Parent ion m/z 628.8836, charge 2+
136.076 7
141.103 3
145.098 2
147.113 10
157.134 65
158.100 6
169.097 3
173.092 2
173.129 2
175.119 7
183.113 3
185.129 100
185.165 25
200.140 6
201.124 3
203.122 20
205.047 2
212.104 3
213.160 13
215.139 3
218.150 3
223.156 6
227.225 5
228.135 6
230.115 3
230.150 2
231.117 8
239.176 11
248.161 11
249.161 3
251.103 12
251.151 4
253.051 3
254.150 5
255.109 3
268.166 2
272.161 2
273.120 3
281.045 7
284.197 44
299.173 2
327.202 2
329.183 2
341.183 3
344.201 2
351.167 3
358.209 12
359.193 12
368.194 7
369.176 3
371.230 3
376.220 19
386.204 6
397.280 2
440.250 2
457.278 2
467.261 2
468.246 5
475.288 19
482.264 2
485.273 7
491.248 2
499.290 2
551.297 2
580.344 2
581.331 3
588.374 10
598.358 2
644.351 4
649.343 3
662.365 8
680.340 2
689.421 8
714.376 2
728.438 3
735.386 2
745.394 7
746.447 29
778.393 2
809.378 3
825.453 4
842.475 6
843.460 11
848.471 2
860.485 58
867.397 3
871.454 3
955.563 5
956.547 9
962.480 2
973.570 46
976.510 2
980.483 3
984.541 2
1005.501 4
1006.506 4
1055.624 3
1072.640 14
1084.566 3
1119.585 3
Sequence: ALVLNGTLVQTK, 99%
PTMs: none | Elemental formula: C56H101N15O17 | Calculated mass: 1255.7500 Da | Precursor error: +2.1 ppm | Share of listed intensity explained: 70% | Cleavages seen: 10 of 11 | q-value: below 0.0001 | Taxon: Danio rerio
Identified fragments:
* 147.11 = y1+
* 248.16 = y2+
* 376.22 = y3+
* 475.29 = y4+
* 588.37 = y5+
* 689.42 = y6+
* 746.45 = y7+
* 860.49 = y8+
* 973.57 = y9+
* 1072.64 = y10+
* 185.13 = b2+
* 284.20 = b3+
* 397.28 = b4+
* 230.15 = y2-H2O+
* 358.21 = y3-H2O+
* 359.19 = y3-NH3+
* 457.28 = y4-H2O+
* 728.44 = y7-H2O+
* 842.48 = y8-H2O+
* 843.46 = y8-NH3+
* 955.56 = y9-H2O+
* 956.55 = y9-NH3+
* 157.13 = a2+
* 185.17 = int. LV-CO
* 200.14 = int. LN-CO
* 212.10 = int. QT-H2O
* 213.16 = int. LV
* 215.14 = int. TL
* 228.14 = int. LN
* 230.12 = int. QT
* 254.15 = int. GTL-H2O
* 255.11 = int. NGT-H2O
* 272.16 = int. GTL
* 273.12 = int. NGT
* 327.20 = int. VLN
* 329.18 = int. VQT
* 371.23 = int. GTLV
* 386.20 = int. LNGT

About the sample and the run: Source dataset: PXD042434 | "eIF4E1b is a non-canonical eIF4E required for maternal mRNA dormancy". Origin (species): Danio rerio. Protease: trypsin. Fragmentation by HCD.